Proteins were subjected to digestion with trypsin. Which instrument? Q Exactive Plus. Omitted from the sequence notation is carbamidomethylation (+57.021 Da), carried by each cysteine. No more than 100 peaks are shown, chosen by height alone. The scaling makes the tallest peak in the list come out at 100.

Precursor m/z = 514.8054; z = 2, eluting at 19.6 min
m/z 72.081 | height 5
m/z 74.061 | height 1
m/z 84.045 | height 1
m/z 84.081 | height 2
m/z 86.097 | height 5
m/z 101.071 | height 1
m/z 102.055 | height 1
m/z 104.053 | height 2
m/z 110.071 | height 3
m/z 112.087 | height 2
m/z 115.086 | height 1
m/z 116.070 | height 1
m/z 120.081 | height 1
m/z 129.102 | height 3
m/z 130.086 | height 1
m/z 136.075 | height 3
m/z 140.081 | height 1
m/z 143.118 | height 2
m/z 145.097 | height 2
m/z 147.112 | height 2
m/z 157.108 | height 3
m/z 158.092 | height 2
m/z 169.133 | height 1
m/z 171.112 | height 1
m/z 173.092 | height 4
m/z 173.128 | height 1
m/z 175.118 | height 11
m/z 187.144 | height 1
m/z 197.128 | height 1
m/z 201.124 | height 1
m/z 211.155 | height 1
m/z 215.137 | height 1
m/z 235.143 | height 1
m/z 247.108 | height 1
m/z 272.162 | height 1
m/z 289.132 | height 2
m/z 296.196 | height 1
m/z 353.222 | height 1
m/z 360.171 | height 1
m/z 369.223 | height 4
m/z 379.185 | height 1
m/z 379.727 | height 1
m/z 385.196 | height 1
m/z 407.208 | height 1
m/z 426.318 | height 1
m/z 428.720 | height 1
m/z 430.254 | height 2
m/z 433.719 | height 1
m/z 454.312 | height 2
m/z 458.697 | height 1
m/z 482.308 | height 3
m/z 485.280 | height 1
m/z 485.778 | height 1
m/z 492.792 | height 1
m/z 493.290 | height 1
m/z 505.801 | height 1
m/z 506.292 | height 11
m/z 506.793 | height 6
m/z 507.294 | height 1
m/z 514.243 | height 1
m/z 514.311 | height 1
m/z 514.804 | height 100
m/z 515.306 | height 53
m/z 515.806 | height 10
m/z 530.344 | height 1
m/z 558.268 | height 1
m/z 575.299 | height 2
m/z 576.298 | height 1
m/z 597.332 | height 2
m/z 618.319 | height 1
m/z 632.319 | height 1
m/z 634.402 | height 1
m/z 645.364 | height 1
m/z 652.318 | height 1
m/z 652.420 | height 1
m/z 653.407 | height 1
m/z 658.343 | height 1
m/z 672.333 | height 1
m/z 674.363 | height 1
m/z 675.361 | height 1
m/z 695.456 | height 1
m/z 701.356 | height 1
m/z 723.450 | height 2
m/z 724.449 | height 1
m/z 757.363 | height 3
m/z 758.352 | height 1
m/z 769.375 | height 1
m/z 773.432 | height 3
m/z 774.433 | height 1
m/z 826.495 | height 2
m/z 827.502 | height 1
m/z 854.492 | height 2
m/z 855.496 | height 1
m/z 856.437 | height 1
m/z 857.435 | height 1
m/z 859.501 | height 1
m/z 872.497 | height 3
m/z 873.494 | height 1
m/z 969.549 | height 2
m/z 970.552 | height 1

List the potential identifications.
RVVVPTAMR (firm)

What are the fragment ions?
V immonium at 72.081, T immonium at 74.061, M immonium at 104.053, R-17 immonium at 112.087, y1-18 at 157.108, y1-17 at 158.092, y1 at 175.118, y2-17 at 289.132, int(VVP) at 296.196, b7-18(2+) at 353.222, y3-17 at 360.171, a4 at 426.318, b4 at 454.312, prec-18(2+) at 505.801, prec-17(2+) at 506.292, prec-17(2+) 13C at 506.793, prec-17(2+) 13C2 at 507.294, prec(2+) at 514.804, prec(2+) 13C at 515.306, prec(2+) 13C2 at 515.806, y5-17 at 558.268, y5 at 575.299, y5 13C at 576.298, b6-18 at 634.402, y6 at 674.363, y6 13C at 675.361, a7 at 695.456, b7 at 723.450, b7 13C at 724.449, y7 at 773.432, y7 13C at 774.433, a8 at 826.495, a8 13C at 827.502, b8 at 854.492, b8 13C at 855.496, y8 at 872.497, y8 13C at 873.494

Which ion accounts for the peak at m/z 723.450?
m/z: 723.450 | Ion: b7 | Description: the first 7 residues (RVVVPTA), charge 1+

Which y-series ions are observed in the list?
y1, y5, y6, y7 and y8.

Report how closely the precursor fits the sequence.
The calculated m/z equals 514.8053; accordingly, the error equals +0.2 ppm.